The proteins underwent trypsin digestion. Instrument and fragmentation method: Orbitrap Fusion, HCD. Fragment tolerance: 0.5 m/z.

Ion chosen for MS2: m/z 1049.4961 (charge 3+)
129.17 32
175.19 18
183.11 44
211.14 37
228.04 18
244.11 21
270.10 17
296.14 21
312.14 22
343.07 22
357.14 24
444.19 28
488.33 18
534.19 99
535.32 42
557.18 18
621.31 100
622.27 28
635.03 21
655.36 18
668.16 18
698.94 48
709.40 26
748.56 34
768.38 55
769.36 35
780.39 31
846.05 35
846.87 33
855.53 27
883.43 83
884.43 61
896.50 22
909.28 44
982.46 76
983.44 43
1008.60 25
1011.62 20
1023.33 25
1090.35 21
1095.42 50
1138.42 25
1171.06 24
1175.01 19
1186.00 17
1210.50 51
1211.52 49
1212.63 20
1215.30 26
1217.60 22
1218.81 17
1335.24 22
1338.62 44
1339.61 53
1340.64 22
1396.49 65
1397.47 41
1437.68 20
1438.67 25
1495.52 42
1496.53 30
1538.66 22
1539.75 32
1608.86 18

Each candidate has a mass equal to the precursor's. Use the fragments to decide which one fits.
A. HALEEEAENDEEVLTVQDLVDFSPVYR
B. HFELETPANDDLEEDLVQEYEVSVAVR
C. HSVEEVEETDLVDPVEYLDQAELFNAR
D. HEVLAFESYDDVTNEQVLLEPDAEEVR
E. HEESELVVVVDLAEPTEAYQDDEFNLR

Selected: A, HALEEEAENDEEVLTVQDLVDFSPVYR.

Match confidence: secure, 99%
Fragment annotation: y1 = 175.19, y4 = 534.19, y4 iso1 = 535.32, y5 = 621.31, y5 iso1 = 622.27, b12^2 = 698.94, b6 = 709.40, b13^2 = 748.56, y6 = 768.38, y6 iso1 = 769.36, b7 = 780.39, b15^2 = 855.53, y7 = 883.43, b8 = 909.28, y8 = 982.46, y8 iso1 = 983.44, b9 = 1023.33, y9 = 1095.42, b10 = 1138.42, y20-H2O^2 = 1175.01, y10 = 1210.50, y10 iso1 = 1211.52, y11 = 1338.62, b12 = 1396.49, b12 iso1 = 1397.47, y12 = 1437.68, b13 = 1495.52, b13 iso1 = 1496.53, y13 = 1538.66